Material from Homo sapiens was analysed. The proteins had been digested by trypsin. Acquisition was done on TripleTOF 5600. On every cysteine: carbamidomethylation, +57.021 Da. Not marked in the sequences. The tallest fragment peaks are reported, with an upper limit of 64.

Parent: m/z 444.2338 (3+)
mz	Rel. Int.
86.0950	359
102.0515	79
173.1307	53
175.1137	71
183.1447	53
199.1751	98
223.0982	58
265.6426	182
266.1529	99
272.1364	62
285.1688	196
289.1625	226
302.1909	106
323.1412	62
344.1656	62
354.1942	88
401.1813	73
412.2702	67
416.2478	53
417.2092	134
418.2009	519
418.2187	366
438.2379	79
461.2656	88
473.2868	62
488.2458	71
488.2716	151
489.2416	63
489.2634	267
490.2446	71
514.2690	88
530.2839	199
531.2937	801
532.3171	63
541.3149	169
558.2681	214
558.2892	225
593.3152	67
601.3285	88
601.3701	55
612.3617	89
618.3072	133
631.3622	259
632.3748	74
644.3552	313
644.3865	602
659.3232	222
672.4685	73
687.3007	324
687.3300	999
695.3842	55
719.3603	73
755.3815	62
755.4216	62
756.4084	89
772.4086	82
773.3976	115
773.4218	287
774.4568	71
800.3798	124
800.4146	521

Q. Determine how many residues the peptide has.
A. Number of residues: 10.

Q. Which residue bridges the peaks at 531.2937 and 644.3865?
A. The gap equals 113.0928 and corresponds to leucine or isoleucine (L/I), which has a residue mass of 113.0841.

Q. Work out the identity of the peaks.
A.
| m/z | ion |
|---|---|
| 289.16 | y2 +NR |
| 418.20 | y3 +E |
| 531.29 | y4 +I |
| 266.15 | y4^2+ |
| 644.39 | y5 +I |
| 773.42 | y6 +E |
| 285.17 | b2 +RQ |
| 223.10 | b3^2+ +C |
| 558.29 | b4 +I |
| 687.33 | b5 +E |
| 344.17 | b5^2+ |
| 800.41 | b6 +I |
| 272.14 | y2-NH3 |
| 401.18 | y3-NH3 |
| 514.27 | y4-NH3 |
| 755.42 | y6-H2O |
| 756.41 | y6-NH3 |
| 417.21 | a3 |
| 438.24 | prec-H2O^3+ |
| 86.10 | imm. L/I |

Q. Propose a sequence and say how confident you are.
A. RQCIEIIENR (99%)

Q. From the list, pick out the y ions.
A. y2, y3, y4, y5 and y6.